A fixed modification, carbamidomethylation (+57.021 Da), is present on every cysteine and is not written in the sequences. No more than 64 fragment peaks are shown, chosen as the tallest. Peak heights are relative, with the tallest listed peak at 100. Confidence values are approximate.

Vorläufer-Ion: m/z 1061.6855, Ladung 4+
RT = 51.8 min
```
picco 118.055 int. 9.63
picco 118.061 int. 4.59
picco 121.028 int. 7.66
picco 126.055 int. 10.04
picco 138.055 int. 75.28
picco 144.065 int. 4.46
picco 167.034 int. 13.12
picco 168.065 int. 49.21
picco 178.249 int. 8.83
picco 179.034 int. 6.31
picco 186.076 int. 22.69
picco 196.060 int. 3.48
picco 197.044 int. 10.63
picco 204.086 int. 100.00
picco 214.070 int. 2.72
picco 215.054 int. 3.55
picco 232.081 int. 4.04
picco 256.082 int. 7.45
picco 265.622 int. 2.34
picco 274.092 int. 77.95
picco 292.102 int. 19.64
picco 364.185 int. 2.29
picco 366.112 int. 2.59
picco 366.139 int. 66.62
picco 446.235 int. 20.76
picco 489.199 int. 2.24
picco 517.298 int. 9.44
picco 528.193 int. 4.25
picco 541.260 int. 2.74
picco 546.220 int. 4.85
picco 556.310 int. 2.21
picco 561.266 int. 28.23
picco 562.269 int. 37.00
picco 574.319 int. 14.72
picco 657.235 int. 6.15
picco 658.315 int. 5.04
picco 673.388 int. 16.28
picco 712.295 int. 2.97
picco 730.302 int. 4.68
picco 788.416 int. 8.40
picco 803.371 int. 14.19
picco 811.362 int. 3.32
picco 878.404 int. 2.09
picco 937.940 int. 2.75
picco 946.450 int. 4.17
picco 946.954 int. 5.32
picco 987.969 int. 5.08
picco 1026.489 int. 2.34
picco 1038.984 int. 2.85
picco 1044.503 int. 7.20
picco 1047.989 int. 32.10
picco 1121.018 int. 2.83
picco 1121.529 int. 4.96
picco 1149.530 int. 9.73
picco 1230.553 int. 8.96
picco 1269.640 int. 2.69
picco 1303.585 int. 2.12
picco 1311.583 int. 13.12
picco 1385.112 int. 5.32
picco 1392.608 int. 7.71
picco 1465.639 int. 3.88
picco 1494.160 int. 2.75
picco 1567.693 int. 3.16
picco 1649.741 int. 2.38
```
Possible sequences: {"TVYVHANQTGYPDPSSR, glycosylated (about 2352 Da of glycan, composition uncertain)": 0.90}
Observed mass: 4242.713 Da
Peak annotations:
```
picco 118.055 int. 9.63 ?
picco 118.061 int. 4.59 ?
picco 121.028 int. 7.66 ?
picco 126.055 int. 10.04 ?
picco 138.055 int. 75.28 HexNAc fragment
picco 144.065 int. 4.46 HexNAc fragment
picco 167.034 int. 13.12 ?
picco 168.065 int. 49.21 HexNAc-2H2O
picco 178.249 int. 8.83 ?
picco 179.034 int. 6.31 ?
picco 186.076 int. 22.69 HexNAc-H2O
picco 196.060 int. 3.48 ?
picco 197.044 int. 10.63 ?
picco 204.086 int. 100.00 HexNAc
picco 214.070 int. 2.72 ?
picco 215.054 int. 3.55 ?
picco 232.081 int. 4.04 ?
picco 256.082 int. 7.45 ?
picco 265.622 int. 2.34 ?
picco 274.092 int. 77.95 NeuAc-H2O
picco 292.102 int. 19.64 NeuAc
picco 364.185 int. 2.29 b_3
picco 366.112 int. 2.59 ?
picco 366.139 int. 66.62 HexHexNAc
picco 446.235 int. 20.76 y_4
picco 489.199 int. 2.24 ?
picco 517.298 int. 9.44 ?
picco 528.193 int. 4.25 Hex2HexNAc
picco 541.260 int. 2.74 ?
picco 546.220 int. 4.85 ?
picco 556.310 int. 2.21 ?
picco 561.266 int. 28.23 y_5
picco 562.269 int. 37.00 ?
picco 574.319 int. 14.72 ?
picco 657.235 int. 6.15 HexHexNAcNeuAc
picco 658.315 int. 5.04 y_6
picco 673.388 int. 16.28 ?
picco 712.295 int. 2.97 ?
picco 730.302 int. 4.68 ?
picco 788.416 int. 8.40 ?
picco 803.371 int. 14.19 y_7-H2O
picco 811.362 int. 3.32 ?
picco 878.404 int. 2.09 y_8
picco 937.940 int. 2.75 ?
picco 946.450 int. 4.17 Y0++
picco 946.954 int. 5.32 Y0++ isotope
picco 987.969 int. 5.08 ?
picco 1026.489 int. 2.34 ?
picco 1038.984 int. 2.85 ?
picco 1044.503 int. 7.20 ?
picco 1047.989 int. 32.10 Y1++
picco 1121.018 int. 2.83 Y1+Fuc++
picco 1121.529 int. 4.96 Y1+Fuc++ isotope
picco 1149.530 int. 9.73 Y2++
picco 1230.553 int. 8.96 Y3++
picco 1269.640 int. 2.69 ?
picco 1303.585 int. 2.12 ?
picco 1311.583 int. 13.12 Y4++
picco 1385.112 int. 5.32 ?
picco 1392.608 int. 7.71 Y5++
picco 1465.639 int. 3.88 ?
picco 1494.160 int. 2.75 ?
picco 1567.693 int. 3.16 ?
picco 1649.741 int. 2.38 ?
```

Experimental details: Organism: Homo sapiens. Spatial proteomics of human lumbar intervertebral discs from a young and an aged cadaver, sampling 11 locations (outer and inner annulus fibrosus, nucleus pulposus and transition zone) across three disc levels to build a reference proteome and describe age-related changes. Sample conditions: material: intervertebral disc; extract: 4M guanidine hydrochloride extract, tryptic peptides; fraction: high pH reversed-phase fraction 2. Peptides were produced with trypsin as the protease. Run on Orbitrap Fusion Lumos, fragmented with HCD.